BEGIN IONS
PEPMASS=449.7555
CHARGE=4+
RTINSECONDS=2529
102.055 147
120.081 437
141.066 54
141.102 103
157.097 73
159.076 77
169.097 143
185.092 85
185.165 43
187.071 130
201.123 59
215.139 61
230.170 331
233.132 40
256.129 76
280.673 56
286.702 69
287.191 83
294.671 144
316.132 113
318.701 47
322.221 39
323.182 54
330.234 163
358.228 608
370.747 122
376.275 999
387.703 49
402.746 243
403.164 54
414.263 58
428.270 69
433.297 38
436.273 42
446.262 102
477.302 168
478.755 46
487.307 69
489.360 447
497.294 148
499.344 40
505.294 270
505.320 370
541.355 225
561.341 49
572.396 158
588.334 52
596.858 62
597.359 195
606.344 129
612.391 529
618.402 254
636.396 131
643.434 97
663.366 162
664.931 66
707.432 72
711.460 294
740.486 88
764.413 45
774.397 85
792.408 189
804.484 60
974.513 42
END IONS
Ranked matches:
* (tmt)-GAFTGEISPAM(ox)IK(tmt) (very strong, 99%)
PTMs: a TMT 6/10/11-plex tag on the N-terminus, oxidation on M11 and a TMT 6/10/11-plex tag on K13
Calculated monoisotopic mass: 1794.9956 Da
Mass error: -1.5 ppm
Intensity explained: 69%
Bond coverage: 12 of 12
From protein: Triosephosphate isomerase (E2IQA7)
Neutral mass: 1794.993 Da
Fragment assignments: immonium E 102.055 | immonium F 120.081 | TG-H2O internal 141.066 | PA-CO internal 141.102 | SP-CO internal 157.097 | TG internal 159.076 | PA internal 169.097 | SP internal 185.092 | GE internal 187.071 | IS internal 201.123 | whole tag 230.170 | SPA internal 256.129 | y3-CH4SO++ 286.702 | b1 287.191 | PAM(ox) internal 316.132 | y3++ 318.701 | a2 330.234 | b2 358.228 | y5-CH4SO++ 370.747 | y1 376.275 | y5++ 402.746 | SPAM(ox) internal 403.164 | y6-CH4SO++ 414.263 | y6++ 446.262 | a3 477.302 | y2 489.360 | b3 505.294 | y3-CH4SO 572.396 | b4-H2O 588.334 | b4 606.344 | y3 636.396 | y4-CH4SO 643.434 | b5 663.366 | y4 707.432 | y5-CH4SO 740.486 | a6 764.413 | b6-H2O 774.397 | b6 792.408 | y5 804.484 | b8-H2O 974.513

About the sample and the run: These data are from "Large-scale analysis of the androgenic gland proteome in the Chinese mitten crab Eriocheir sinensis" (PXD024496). The sample was obtained from Eriocheir sinensis. Proteome profiling of the androgenic gland of the Chinese mitten crab, part of a genome project that combined multiple omics to study sexual development. Androgenic gland samples from three crabs were analysed with no experimental groups. Conditions of this sample: material: androgenic gland. Digestion: trypsin. Data were collected with HCD fragmentation on Q Exactive HF.